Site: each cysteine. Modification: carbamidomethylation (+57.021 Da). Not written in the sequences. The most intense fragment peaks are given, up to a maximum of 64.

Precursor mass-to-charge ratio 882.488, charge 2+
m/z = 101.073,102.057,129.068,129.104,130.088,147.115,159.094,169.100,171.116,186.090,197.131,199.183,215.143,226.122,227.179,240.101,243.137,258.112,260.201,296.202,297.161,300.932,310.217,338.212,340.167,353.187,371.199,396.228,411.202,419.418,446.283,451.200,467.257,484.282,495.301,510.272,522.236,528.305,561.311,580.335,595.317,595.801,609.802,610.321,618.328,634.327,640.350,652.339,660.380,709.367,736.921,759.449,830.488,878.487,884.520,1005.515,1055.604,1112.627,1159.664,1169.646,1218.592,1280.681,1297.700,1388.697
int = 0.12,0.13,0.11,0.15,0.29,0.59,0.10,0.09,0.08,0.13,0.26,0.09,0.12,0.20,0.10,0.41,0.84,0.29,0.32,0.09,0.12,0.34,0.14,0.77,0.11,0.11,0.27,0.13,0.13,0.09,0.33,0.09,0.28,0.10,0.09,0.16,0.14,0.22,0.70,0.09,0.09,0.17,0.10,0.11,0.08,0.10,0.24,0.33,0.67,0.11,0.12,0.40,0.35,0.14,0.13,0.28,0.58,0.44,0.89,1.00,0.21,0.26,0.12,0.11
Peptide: (pyro)-QILEQGGPQAVVDWIK (prob. 90%)
Mods: cyclisation to pyroglutamate on the N-terminus
Chemical formula: C81H126N20O24
Share of listed intensity explained: 79%
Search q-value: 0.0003
Neutral mass: 1762.961 Da
Residues whose order the peaks leave open: Q1-L3, P8-Q9
Annotated peaks:
m/z 147.115: y1
m/z 260.201: y2
m/z 446.283: y3
m/z 561.311: y4
m/z 660.380: y5
m/z 759.449: y6
m/z 830.488: y7
m/z 1055.604: y9
m/z 528.305: y9^2
m/z 1112.627: y10
m/z 1169.646: y11
m/z 1297.700: y12
m/z 338.212: b3
m/z 467.257: b4
m/z 595.317: b5
m/z 652.339: b6
m/z 709.367: b7
m/z 1005.515: b10
m/z 129.104: y1-H2O
m/z 130.088: y1-NH3
m/z 1280.681: y12-NH3
m/z 640.350: y12-H2O^2
m/z 634.327: b6-H2O
m/z 197.131: a2
m/z 310.217: a3
m/z 171.116: internal-AV
m/z 186.090: internal-QG
m/z 199.183: internal-IL-CO
m/z 215.143: internal-LE-CO
m/z 226.122: internal-PQ
m/z 227.179: internal-IL
m/z 240.101: internal-EQ-H2O
m/z 243.137: internal-LE
m/z 258.112: internal-EQ
m/z 297.161: internal-PQA
m/z 340.167: internal-QGGP
m/z 353.187: internal-LEQ-H2O
m/z 371.199: internal-LEQ
m/z 396.228: internal-PQAV
m/z 484.282: internal-ILEQ
m/z 495.301: internal-PQAVV
m/z 101.073: imm Q
m/z 102.057: imm E
m/z 159.094: imm W

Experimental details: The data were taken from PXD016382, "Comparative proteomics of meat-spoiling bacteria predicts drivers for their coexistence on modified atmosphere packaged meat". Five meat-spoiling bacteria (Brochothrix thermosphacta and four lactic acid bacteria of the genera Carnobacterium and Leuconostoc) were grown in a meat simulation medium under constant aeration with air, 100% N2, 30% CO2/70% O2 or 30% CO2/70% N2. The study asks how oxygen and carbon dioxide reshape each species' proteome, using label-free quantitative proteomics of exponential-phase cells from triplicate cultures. Sample conditions: material: bacterial cells; medium: meat simulation medium; time: exponential growth phase. The digesting enzyme was trypsin. Which instrument and fragmentation? Q Exactive HF-X and HCD.